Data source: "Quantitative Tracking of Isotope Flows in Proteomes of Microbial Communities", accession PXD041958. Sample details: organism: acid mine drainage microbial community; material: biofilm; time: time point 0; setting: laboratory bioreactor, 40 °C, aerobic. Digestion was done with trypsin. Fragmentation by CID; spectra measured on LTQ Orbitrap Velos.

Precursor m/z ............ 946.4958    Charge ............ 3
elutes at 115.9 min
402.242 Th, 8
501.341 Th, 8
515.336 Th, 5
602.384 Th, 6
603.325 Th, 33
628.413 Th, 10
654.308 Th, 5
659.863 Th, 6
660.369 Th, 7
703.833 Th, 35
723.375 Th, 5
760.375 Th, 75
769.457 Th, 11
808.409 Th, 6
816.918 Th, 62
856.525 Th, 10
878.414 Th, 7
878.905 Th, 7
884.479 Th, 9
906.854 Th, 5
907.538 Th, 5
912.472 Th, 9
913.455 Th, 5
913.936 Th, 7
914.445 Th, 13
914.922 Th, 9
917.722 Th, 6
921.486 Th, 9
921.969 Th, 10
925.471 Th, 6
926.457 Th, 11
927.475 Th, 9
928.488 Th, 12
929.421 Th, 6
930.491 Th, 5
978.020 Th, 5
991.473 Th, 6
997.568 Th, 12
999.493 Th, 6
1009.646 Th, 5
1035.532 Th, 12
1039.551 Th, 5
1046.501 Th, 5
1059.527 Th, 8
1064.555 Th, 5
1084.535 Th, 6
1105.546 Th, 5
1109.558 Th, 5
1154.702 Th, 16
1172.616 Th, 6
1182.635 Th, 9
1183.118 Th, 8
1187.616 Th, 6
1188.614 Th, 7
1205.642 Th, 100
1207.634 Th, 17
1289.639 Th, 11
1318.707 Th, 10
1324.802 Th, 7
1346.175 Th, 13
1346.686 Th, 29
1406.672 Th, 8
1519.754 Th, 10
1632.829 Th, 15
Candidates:
#1 VQELSTENGAMFVLLPEETFTQIIK	60%
Neutral mass: 2836.466 Da
Peak assignments:
ion	m/z
y4	501.341
y5	602.384
y10++	603.325
y11++	659.863
y11++ isotope	660.369
y10-H2O	1187.616
y10-NH3	1188.614
y10	1205.642
y11	1318.707
b13	1406.672
b14	1519.754
b15	1632.829